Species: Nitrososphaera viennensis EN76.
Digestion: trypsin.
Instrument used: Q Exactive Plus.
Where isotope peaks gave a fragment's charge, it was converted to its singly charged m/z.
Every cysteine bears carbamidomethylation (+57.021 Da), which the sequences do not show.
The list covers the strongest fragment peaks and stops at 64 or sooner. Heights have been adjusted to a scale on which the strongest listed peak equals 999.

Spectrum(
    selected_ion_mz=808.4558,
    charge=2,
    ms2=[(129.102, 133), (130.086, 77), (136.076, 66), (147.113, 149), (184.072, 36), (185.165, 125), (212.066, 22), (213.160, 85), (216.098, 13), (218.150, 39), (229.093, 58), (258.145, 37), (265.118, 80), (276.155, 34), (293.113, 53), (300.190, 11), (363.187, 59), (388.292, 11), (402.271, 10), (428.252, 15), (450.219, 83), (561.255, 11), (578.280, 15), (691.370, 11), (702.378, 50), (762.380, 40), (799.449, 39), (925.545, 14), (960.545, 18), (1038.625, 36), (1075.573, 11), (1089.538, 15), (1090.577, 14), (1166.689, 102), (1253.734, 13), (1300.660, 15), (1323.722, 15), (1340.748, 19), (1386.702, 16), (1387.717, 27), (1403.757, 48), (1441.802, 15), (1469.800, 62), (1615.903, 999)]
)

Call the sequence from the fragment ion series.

The neutral mass is 1614.897 Da for the 2+ precursor at m/z 808.4558.

y ladder (C-terminus first), start = water + proton (19.018):
y1 147.113: +128.095 = K
y2 276.155: +129.042 = E
y3 363.187: +87.032 = S
y4 450.219: +87.032 = S
y5 578.280: +128.061 = Q
y? 960.545: +382.265 = residues left unassigned
y? 1075.573: +115.028 = D
y? 1403.757: +328.184 = residues left unassigned
Delta (MH+ - last y): 212.15 = possibly L/I + V

In the b series, reading runs from the N-terminus and begins at a proton (1.007):
b2 213.160: +212.153 = possibly L/I + V
b3 300.190: +87.030 = S
b4 428.252: +128.062 = Q
b? 925.545: +497.293 = residues left unassigned
b? 1038.625: +113.080 = L/I
b? 1166.689: +128.064 = Q
b? 1340.748: +174.059 = tentatively S + S
b? 1469.800: +129.052 = E
Delta mass, final b ion to full peptide (MH+ minus water): 128.09 = K

The complement of y 1075.573 lies 113.09 from b 428.252: L/I
The complement of y 960.545 lies 269.18 from b 925.545: possibly L/I + R

Reading, N- to C-terminus: <gap 212.153>SQLD<gap 269.18>LQSSEK (unresolved stretches are given as masses). L = Leu or Ile.

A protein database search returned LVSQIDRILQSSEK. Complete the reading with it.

- LV: calculated 212.152, observed 212.153
- RI: calculated 269.185, observed 269.18
Calculated mass 1614.894 Da; observed 1614.897 Da.

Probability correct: 99%
Assignments: 129.102 -> y1-H2O; 130.086 -> y1-NH3; 147.113 -> y1; 185.165 -> a2; 213.160 -> b2; 216.098 -> internal SQ; 258.145 -> y2-H2O; 276.155 -> y2; 300.190 -> b3; 363.187 -> y3; 428.252 -> b4; 450.219 -> y4; 561.255 -> y5-NH3; 578.280 -> y5; 702.378 -> y12²⁺; 799.449 -> precursor-H2O²⁺; 925.545 -> b8; 960.545 -> y8; 1038.625 -> b9; 1075.573 -> y9; 1166.689 -> b10; 1323.722 -> b12-NH3; 1340.748 -> b12; 1403.757 -> y12; 1441.802 -> a13; 1469.800 -> b13; 1615.903 -> precursor